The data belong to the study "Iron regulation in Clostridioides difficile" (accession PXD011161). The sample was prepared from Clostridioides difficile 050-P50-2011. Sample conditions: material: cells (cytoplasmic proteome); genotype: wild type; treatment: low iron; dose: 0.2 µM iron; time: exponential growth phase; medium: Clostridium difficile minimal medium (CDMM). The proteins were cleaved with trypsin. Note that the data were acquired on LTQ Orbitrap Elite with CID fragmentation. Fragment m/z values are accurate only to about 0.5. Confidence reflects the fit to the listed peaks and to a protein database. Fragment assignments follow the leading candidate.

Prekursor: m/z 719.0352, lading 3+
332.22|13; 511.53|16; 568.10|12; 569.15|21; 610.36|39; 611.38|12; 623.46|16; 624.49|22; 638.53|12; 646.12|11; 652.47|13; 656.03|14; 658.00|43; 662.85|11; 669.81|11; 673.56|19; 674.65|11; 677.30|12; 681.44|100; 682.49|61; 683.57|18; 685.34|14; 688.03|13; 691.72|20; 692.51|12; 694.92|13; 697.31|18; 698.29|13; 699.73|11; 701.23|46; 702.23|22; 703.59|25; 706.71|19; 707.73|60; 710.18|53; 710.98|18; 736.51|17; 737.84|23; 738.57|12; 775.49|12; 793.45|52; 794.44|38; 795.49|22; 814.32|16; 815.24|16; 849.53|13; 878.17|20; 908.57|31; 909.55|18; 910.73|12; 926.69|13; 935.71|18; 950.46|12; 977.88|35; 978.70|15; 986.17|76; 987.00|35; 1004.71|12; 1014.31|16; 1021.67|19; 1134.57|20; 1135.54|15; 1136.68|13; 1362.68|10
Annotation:
y3 332.22
y5 610.36
y6 681.44
y7 794.44
y8 908.57
y9 1021.67
y9^2 511.53
y10^2 569.15
y12 1362.68
y15^2 878.17
y16^2 935.71
y17^2 986.17
y17^3 658.00
b7 793.45
b10 1134.57
b10^2 568.10
b13^2 737.84
y16-H2O^2 926.69
b7-H2O 775.49
b11^2 or y11-H2O^2 624.49
y5+i 611.38
y7+i 795.49
y8+i 909.55
b10+i 1135.54
Call: AITDKYTPEDLNLAYDGKK [almost certain, 99%]
Mods: none
Molecular formula: C96H151N23O33
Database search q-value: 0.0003
Neutral mass: 2154.084 Da
Order not shown by the fragments: A1-I2, K5-T7, P8-E9, Y15-D16, G17-K19